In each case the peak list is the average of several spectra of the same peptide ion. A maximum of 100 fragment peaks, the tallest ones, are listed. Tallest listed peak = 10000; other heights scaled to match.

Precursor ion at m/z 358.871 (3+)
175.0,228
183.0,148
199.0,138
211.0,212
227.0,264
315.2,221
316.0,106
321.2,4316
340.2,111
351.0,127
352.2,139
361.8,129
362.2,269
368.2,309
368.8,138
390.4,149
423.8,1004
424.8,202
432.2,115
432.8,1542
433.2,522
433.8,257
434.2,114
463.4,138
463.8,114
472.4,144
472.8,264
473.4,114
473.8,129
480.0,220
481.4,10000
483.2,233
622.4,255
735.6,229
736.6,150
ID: IPEITMSKR (0.99)
Molecular formula: C46H83N13O14S
Intensity explained: 79%
Bonds covered: 4 of 8
Order not fixed by the main ion series: T5-R9
Annotated peaks: 622.4 = y5; 735.6 = y6; 368.2 = y6²⁺; 432.8 = y7²⁺; 481.4 = y8²⁺; 321.2 = y8³⁺; 211.0 = b2; 423.8 = y7-H2O²⁺

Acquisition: The sample under study is from Danio rerio. The method of fragmentation was CID. Fragments were measured at unit resolution, so match them within 0.5 m/z.